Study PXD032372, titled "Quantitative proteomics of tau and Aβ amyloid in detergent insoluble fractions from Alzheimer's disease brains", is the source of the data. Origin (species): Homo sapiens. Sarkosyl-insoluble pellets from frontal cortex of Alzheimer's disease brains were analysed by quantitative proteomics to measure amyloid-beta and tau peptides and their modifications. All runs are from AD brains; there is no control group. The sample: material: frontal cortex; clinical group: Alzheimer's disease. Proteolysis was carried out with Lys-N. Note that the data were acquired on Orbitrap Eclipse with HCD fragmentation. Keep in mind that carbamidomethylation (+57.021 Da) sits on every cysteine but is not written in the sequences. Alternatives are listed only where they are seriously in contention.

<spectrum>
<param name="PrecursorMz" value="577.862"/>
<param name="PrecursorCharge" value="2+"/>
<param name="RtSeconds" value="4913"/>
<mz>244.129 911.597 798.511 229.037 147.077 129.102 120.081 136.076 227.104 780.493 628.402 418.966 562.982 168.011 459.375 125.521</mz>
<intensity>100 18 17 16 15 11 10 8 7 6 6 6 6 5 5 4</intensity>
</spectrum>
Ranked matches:
1) KSLVTVLGIPQ, fairly confident
PTMs: none
Chemical formula: C53H95N13O15
Theoretical neutral mass: 1153.7071 Da
Neutral mass: 1153.709 Da
Order taken from the database: K1-V6, L7-G8
Fragment ions:
147.077	y1
227.104	y2-NH3
244.129	y2
628.402	b6
780.493	b8-H2O
798.511	b8
911.597	b9